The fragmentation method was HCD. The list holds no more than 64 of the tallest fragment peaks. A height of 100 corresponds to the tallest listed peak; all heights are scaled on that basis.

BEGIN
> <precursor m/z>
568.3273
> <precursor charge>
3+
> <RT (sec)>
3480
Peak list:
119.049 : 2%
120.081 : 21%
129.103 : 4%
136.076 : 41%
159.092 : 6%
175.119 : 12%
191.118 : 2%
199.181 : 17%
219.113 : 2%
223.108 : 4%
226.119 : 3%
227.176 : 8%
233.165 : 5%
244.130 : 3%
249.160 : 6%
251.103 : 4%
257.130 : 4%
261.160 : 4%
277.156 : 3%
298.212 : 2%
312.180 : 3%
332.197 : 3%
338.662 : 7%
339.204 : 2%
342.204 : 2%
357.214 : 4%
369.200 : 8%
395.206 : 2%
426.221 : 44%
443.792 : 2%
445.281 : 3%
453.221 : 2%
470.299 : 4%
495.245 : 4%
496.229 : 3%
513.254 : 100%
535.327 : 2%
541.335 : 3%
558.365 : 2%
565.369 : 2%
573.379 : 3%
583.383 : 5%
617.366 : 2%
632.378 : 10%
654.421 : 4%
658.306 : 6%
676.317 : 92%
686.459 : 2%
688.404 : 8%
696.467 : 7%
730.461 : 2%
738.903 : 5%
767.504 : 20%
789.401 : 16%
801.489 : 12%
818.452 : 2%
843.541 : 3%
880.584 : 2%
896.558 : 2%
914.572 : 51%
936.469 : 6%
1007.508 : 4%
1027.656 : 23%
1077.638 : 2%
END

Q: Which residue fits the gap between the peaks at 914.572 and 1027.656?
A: Gap: 113.084 | Match: leucine or isoleucine (L/I) | Residue mass: 113.084

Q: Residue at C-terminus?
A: Arginine, i.e. R.

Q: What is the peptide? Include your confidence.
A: LLDKLLAFLYSGGHR
ID confidence: 99%

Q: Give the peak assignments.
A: 120.081 immonium F; 136.076 immonium Y; 175.119 y1+; 191.118 internal-AF-CO; 199.181 a2+; 219.113 internal-AF; 223.108 internal-YS-CO; 227.176 b2+; 233.165 internal-FL-CO; 244.130 internal-DK; 249.160 internal-LY-CO; 251.103 internal-YS; 257.130 y5++; 261.160 internal-FL; 277.156 internal-LY; 298.212 internal-LLA; 312.180 y2+; 332.197 internal-LAF; 338.662 y6++; 342.204 b3+; 357.214 internal-LDK; 369.200 y3+; 395.206 y7++; 426.221 y4+; 445.281 internal-LLAF; 470.299 b4+; 495.245 y5-H2O+; 496.229 y5-NH3+; 513.254 y5+; 565.369 b5-H2O+; 583.383 b5+; 658.306 y6-H2O+; 676.317 y6+; 696.467 b6+; 738.903 y13++; 767.504 b7+; 789.401 y7+; 896.558 b8-H2O+; 914.572 b8+; 936.469 y8+; 1007.508 y9+; 1027.656 b9+

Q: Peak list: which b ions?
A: b2, b3, b4, b5, b6, b7, b8 and b9.